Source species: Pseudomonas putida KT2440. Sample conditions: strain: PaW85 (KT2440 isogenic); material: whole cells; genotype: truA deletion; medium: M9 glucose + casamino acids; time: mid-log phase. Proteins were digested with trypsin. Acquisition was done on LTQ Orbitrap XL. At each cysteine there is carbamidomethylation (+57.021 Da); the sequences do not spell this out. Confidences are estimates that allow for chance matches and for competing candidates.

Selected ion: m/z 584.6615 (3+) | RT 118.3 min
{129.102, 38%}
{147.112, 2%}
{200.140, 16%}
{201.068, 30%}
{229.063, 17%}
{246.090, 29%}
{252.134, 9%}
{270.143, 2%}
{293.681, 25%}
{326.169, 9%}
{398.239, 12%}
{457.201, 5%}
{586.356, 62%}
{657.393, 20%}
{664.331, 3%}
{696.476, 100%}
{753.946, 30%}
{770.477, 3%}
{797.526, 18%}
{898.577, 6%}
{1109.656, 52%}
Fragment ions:
mz,ion
147.112,y1 +K
586.356,y6
293.681,y6^2
657.393,y7 +A
770.477,y8 +L
1109.656,y11 +PEL
753.946,y15^2
246.090,b2 +MN
129.102,y1-H2O
229.063,b2-NH3
200.140,internal AK
252.134,internal PTA-H2O
270.143,internal PTA
398.239,internal PTAK
Candidate peptides:
1. MNPTAKPELLAPAGTLK 90%
Calculated mass: 1750.9651 Da
Precursor error: -1.4 ppm
Intensity explained: 65%
Precursor neutral mass: 1750.963 Da
Residues whose order the peaks leave open: M1-N2, P3-K6, P7-L9, P12-L16